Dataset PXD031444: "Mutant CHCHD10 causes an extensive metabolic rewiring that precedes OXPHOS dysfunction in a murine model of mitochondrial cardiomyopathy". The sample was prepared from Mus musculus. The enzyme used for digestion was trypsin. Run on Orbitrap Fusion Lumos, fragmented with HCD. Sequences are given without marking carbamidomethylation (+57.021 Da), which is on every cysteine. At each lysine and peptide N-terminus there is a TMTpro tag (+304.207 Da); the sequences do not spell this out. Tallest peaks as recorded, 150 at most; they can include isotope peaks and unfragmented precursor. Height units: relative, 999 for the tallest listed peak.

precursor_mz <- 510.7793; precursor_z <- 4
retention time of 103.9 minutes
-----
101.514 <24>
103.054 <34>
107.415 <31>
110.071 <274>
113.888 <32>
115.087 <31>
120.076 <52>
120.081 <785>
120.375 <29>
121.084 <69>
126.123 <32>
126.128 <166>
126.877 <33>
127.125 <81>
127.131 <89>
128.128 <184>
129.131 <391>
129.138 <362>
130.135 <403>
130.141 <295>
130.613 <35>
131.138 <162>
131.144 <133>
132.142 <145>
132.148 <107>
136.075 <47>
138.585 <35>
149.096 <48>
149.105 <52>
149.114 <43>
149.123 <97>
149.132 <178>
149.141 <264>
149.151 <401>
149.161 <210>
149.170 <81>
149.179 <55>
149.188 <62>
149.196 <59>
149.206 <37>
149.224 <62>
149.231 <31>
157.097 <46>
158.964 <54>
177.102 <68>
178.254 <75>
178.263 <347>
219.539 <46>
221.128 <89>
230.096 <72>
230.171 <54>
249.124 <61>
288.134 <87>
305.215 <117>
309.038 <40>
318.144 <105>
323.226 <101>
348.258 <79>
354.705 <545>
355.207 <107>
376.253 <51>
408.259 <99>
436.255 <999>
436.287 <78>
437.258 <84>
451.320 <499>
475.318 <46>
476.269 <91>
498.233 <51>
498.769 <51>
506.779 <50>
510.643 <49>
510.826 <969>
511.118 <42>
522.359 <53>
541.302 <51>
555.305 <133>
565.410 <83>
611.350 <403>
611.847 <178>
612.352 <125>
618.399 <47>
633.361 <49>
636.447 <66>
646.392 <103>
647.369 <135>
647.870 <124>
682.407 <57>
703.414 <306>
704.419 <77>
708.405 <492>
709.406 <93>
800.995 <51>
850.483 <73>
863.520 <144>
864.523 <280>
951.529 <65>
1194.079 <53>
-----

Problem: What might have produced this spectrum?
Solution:
* MPLGFTFSFPCK: 99%

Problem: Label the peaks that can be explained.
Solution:
* 120.081 = imm F
* 121.084 = imm F isotope
* 126.123 = tag reporter
* 126.128 = tag reporter
* 127.125 = tag reporter
* 127.131 = tag reporter
* 128.128 = tag reporter
* 129.131 = tag reporter
* 129.138 = tag reporter
* 130.135 = tag reporter
* 130.141 = tag reporter
* 131.138 = tag reporter
* 131.144 = tag reporter
* 132.142 = tag reporter
* 132.148 = tag reporter
* 221.128 = internal FT-CO
* 249.124 = internal FT
* 305.215 = whole tag
* 354.705 = y3^2
* 355.207 = y3^2 isotope
* 408.259 = a1
* 436.255 = b1
* 437.258 = b1 isotope
* 451.320 = y1
* 611.350 = y2
* 612.352 = y2 isotope
* 618.399 = a3
* 646.392 = b3
* 703.414 = b4
* 704.419 = b4 isotope
* 708.405 = y3
* 709.406 = y3 isotope
* 850.483 = b5
* 951.529 = b6

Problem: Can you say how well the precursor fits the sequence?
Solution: The calculated m/z is 510.7790, so the error is +0.6 ppm.